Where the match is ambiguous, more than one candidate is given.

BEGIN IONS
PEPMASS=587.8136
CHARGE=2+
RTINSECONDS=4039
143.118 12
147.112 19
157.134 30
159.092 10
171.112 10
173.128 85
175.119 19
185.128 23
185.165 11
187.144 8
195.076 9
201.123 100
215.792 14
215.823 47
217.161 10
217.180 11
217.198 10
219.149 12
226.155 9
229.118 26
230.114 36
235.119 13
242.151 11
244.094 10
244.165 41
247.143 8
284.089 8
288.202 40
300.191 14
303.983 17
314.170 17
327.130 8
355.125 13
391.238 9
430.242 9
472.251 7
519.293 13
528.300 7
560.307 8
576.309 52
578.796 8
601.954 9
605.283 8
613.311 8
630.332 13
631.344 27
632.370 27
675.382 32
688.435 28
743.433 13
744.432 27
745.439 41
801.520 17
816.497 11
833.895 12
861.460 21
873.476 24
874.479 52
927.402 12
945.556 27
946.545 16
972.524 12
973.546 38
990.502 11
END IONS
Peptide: ALEWVGGISSR (secure, 99%)
Mods: none; Calculated mass: 1173.6142 Da; Precursor error: -1.3 ppm; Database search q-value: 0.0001; Protein match: Ig heavy chain variable region (A0A6B9SBD0); Protein's organism: Bos taurus; Measured neutral mass: 1173.613 Da; Order taken from the database: A1-L2, G7-S10
Annotated peaks: a2 157.134, W immonium 159.092, y1 175.119, b2 185.128, b3 314.170, y5 519.293, y6 576.309, y7 675.382, y8 861.460, y9 990.502

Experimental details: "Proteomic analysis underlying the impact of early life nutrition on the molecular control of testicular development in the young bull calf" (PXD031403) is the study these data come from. The material is from Bos taurus. Recorded for this sample: material: testes parenchyma. The protease here was trypsin. The mass spectrometer used was Q Exactive, with HCD as the fragmentation method.